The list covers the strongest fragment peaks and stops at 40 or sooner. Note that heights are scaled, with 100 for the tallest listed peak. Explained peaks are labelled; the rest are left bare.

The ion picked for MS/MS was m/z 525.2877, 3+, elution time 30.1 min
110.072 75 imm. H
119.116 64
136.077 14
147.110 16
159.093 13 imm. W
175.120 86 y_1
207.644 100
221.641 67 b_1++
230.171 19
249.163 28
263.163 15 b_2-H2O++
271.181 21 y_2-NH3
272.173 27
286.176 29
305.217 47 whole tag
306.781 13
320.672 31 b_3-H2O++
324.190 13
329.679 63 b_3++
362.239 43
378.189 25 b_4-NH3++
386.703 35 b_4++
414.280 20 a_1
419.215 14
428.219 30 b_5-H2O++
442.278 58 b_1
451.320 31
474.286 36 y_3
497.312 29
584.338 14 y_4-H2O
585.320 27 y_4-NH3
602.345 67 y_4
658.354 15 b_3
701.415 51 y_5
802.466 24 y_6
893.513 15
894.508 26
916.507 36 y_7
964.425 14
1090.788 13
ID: (+304.21)-HTDNTVQWLR, 0.99
Chemical formula: C63[13C]7H109N19[15N]2O20
Precursor error: +5.0 ppm
Matched intensity: 63%
Backbone bonds with an ion: 7 of 9
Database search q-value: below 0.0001
Species: Mus musculus
Neutral mass: 1572.841 Da
Order not fixed by the main ion series: T2-D3, W8-L9

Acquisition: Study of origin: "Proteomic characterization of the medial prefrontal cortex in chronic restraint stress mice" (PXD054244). The sample was prepared from Mus musculus. Proteolytic enzyme: trypsin. The mass spectrometer used for acquisition was Orbitrap Fusion Lumos.